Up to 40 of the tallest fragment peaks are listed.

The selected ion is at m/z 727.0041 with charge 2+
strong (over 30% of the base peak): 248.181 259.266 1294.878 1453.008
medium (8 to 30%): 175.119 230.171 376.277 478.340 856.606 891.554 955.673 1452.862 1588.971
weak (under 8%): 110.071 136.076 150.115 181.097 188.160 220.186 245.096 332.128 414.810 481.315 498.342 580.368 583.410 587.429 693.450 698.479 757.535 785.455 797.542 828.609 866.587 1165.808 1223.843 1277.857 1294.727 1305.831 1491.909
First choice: (tmt)-K(tmt)LGVVPILR
How sure: strong, 90%
Elemental formula: C63[13C]8H127N15[15N]2O14
Calculated monoisotopic mass: 1451.9958 Da
Bonds covered: 6 of 8
From protein: Uracil phosphoribosyltransferase (upp, P39149)
Species: Bacillus subtilis
Order not fixed by the main ion series: L2-G3, P6-I7
Fragment ions: 175.119 y1, 230.171 intact tag, 478.340 b5²⁺, 481.315 y4-NH3, 498.342 y4, 583.410 b7²⁺, 587.429 b1, 757.535 b3, 828.609 a4, 856.606 b4, 866.587 y8, 955.673 b5, 1165.808 b7, 1453.008 prec

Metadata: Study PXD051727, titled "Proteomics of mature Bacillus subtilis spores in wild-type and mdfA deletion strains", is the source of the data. Sampled organism(s): Bacillus subtilis PY79. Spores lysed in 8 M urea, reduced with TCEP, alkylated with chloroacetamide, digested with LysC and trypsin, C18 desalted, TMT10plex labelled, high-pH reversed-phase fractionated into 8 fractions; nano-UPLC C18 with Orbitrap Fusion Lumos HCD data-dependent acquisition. Conditions of this sample: strain: PY79; material: mature spores; extract: high pH reversed-phase peptide fraction; fraction: 8. Proteolytic enzyme: trypsin.